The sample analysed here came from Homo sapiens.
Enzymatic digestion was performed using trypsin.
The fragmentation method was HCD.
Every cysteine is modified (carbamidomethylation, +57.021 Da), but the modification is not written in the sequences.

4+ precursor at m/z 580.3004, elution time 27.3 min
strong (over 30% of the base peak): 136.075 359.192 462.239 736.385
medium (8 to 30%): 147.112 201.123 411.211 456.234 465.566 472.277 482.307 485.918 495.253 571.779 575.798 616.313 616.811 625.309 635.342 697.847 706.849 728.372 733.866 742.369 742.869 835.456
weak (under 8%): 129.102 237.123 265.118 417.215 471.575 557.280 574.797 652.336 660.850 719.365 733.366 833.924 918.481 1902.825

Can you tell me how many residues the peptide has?
The peptide is 20 residues long.

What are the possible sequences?
(ac)-RAIVHDNKDGTYAVTYIPDK - 99%

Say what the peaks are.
{"359.192": "y3+", "136.075": "imm. Y", "736.385": "y6+", "742.869": "b13++ isotope", "742.369": "b13++", "472.277": "y4+", "835.456": "y7+", "733.866": "b13-NH3++", "635.342": "y5+", "706.849": "b12++", "625.309": "b11++", "147.112": "y1+", "616.811": "b11-NH3++", "616.313": "b16+++", "201.123": "internal VT", "495.253": "b13+++", "697.847": "b12-H2O++", "482.307": "b4+", "575.798": "precursor-H2O++++", "417.215": "b11+++", "265.118": "internal TY", "733.366": "b13-H2O++", "129.102": "y1-H2O+", "237.123": "internal TY-CO", "833.924": "b15-NH3++", "719.365": "y6-NH3+", "574.797": "b10++", "471.575": "b12+++"}

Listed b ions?
b4, b10, b11, b12, b13 and b16.

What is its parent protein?
Filamin-B (FLNB, O75369), residues 1565 to 1584.

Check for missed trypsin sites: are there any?
The chain stayed uncut after R1 and K8, which makes 2.